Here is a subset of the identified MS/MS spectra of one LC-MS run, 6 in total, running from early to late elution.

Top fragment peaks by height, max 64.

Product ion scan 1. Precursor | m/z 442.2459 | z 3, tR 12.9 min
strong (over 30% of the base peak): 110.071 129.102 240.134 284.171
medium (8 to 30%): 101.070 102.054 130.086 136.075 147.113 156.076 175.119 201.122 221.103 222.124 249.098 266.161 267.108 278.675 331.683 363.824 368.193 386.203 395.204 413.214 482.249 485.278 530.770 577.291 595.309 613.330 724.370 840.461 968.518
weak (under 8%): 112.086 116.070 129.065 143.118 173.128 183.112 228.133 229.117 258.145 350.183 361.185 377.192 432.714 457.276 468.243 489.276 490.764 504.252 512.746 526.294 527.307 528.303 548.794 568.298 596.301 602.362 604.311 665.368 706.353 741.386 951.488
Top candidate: VEKQVQSIEHK (high)
Precursor error: +0.9 ppm
Residues whose order the peaks leave open: V1-E2
Identified fragments:
101.07  Imm-Q
102.05  Imm-E
110.07  Imm-H
129.10  y1-H2O
130.09  y1-NH3
147.11  y1
201.12  a2
229.12  b2
266.16  y2-H2O
284.17  y2
368.19  int. EKQ-H2O
386.20  int. EKQ
395.20  y3-H2O
413.21  y3
457.28  a4
468.24  b4-NH3
485.28  b4
526.29  y4
595.31  y5-H2O
596.30  y5-NH3
613.33  y5
724.37  y6-NH3
741.39  y6
840.46  y7
951.49  y8-NH3
968.52  y8

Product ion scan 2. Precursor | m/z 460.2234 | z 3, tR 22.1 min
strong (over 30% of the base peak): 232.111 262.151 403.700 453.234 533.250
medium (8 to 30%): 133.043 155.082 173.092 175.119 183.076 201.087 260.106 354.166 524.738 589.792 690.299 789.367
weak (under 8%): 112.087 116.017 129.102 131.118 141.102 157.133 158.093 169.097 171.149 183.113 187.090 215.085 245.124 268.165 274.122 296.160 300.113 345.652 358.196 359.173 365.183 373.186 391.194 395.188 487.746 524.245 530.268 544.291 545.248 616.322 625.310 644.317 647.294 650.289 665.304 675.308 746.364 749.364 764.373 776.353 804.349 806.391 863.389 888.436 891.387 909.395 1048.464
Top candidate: EAIC(cam)VVC(cam)RESR (high)
Precursor error: -0.7 ppm
Residues whose order the peaks leave open: C7-R8
Identified fragments:
112.09  Imm-R-NH3
133.04  Imm-C(cam)
158.09  y1-NH3
173.09  a2
175.12  y1
183.08  b2-H2O
201.09  b2
232.11  int. C(cam)V-CO
245.12  y2-NH3
260.11  int. C(cam)V
262.15  y2
274.12  int. IC(cam)
296.16  b3-H2O
345.65  y5-NH3 2+
354.17  y5 2+
359.17  int. C(cam)VV
373.19  y3-H2O
391.19  y3
395.19  y6-NH3 2+
403.70  y6 2+
453.23  y7 2+
524.25  y8-H2O 2+
524.74  y8-NH3 2+
530.27  y4-NH3
533.25  y8 2+
545.25  int. VC(cam)RE
589.79  y9 2+
625.31  y10 2+
690.30  y5-NH3
789.37  y6-NH3
806.39  y6
888.44  y7-NH3
1048.46  y8-NH3

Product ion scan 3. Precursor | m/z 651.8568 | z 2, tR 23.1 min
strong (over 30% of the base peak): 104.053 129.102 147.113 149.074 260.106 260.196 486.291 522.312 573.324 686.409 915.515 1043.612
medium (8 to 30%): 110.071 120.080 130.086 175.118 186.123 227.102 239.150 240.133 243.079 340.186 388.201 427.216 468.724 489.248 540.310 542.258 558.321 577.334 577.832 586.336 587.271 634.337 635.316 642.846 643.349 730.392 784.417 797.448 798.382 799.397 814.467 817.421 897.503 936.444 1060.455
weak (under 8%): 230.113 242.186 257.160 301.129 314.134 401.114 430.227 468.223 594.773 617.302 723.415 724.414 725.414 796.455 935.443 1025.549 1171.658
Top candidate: MQKTQLSPEIK (high)
Precursor error: -1.7 ppm
Residues whose order the peaks leave open: P8-E9
Identified fragments:
104.05  Imm-M
129.10  y1-H2O
130.09  y1-NH3
147.11  y1
227.10  int. PE
230.11  int. TQ
242.19  y2-H2O
243.08  b2-NH3
257.16  int. QK
260.11  b2
260.20  y2
314.13  int. SPE
340.19  int. PEI
388.20  b3
427.22  int. LSPE
430.23  int. TQLS
486.29  y4
489.25  b4
522.31  y9 2+
573.32  y5
577.33  y10-H2O 2+
586.34  y10 2+
617.30  b5
642.85  prec-H2O 2+
643.35  prec-NH3 2+
686.41  y6
730.39  b6
796.46  y7-H2O
814.47  y7
817.42  b7
897.50  y8-H2O
915.52  y8
1043.61  y9
1171.66  y10

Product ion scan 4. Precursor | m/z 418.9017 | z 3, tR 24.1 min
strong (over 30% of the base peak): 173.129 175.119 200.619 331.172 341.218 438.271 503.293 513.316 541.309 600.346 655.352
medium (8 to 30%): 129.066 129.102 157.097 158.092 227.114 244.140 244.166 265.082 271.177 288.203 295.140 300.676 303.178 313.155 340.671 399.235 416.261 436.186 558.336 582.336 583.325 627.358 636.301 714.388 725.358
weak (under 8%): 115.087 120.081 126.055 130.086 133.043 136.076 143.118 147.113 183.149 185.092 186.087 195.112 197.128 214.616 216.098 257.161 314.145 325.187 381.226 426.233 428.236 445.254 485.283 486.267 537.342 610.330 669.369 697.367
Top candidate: SRSPLNPSQLR (high)
Precursor error: -0.6 ppm
Residues whose order the peaks leave open: S1-R2
Identified fragments:
157.10  int. SP-CO
158.09  y1-NH3
175.12  y1
185.09  int. SP
214.62  b4 2+
216.10  int. SQ
227.11  b2-NH3
244.14  b2
271.18  y2-NH3
288.20  y2
300.68  y5 2+
303.18  a3
314.15  b3-NH3
325.19  int. PLN
331.17  b3
399.24  y3-NH3
416.26  y3
426.23  int. PSQL
485.28  y4-H2O
486.27  y4-NH3
503.29  y4
513.32  a5
541.31  b5
582.34  y5-H2O
583.33  y5-NH3
600.35  y5
627.36  a6
655.35  b6
697.37  y6-NH3
714.39  y6

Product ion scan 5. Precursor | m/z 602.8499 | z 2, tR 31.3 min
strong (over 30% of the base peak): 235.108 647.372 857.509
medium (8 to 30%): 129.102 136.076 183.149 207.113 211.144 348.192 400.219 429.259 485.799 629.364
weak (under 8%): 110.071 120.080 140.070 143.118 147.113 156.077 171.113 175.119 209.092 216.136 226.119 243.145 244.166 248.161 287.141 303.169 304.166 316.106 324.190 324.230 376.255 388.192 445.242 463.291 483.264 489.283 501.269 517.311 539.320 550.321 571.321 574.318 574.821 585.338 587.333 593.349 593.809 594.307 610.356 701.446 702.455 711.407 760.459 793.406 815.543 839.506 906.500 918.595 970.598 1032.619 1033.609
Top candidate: YALPIPSSKTK (high)
Precursor error: -0.9 ppm
Residues whose order the peaks leave open: Y1-A2
Identified fragments:
129.10  y1-H2O
136.08  Imm-Y
147.11  y1
183.15  int. LP-CO
207.11  a2
211.14  int. LP
216.14  int. SK
235.11  b2
248.16  y2
324.19  y6 2+
324.23  int. LPI
348.19  b3
376.26  y3
400.22  int. PSSK
429.26  y8 2+
445.24  b4
463.29  y4
485.80  y9 2+
501.27  int. PSSKT
550.32  y5
610.36  int. PIPSSK
629.36  y6-H2O
647.37  y6
760.46  y7
839.51  y8-H2O
857.51  y8
970.60  y9

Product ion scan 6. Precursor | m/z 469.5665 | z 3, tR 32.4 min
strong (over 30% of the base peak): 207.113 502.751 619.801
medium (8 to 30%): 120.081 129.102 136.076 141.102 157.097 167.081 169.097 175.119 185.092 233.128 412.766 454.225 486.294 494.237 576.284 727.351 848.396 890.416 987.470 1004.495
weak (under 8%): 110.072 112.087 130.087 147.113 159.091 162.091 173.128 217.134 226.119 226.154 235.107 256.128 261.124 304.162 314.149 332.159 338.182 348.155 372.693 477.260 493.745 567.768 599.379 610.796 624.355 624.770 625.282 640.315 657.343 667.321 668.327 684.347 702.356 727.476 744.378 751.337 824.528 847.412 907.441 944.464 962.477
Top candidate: APSFPYSYRYR (high)
Precursor error: -0.2 ppm
Residues whose order the peaks leave open: Y8-R9
Identified fragments:
112.09  Imm-R-NH3
120.08  Imm-F
136.08  Imm-Y
141.10  a2
157.10  int. PS-CO
167.08  int. PS-H2O
169.10  b2
175.12  y1
185.09  int. PS
207.11  int. SF-CO
233.13  int. PY-CO
235.11  int. SF
256.13  b3
261.12  int. PY
314.15  int. PSF-H2O
332.16  int. PSF
338.18  y2
348.16  int. PYS
372.69  y5 2+
454.23  y6 2+
477.26  y3-NH3
493.75  y7-H2O 2+
494.24  y7-NH3 2+
502.75  y7 2+
567.77  y8-NH3 2+
576.28  y8 2+
610.80  y9-H2O 2+
619.80  y9 2+
640.32  y4-NH3
657.34  y4
667.32  int. PYSYR
668.33  y10 2+
727.35  y5-NH3
744.38  y5
890.42  y6-NH3
907.44  y6
987.47  y7-NH3
1004.50  y7

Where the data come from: Recorded for this sample: run type: standard. Tandem mass spectra were obtained by HCD. The sample consists of synthetic peptides.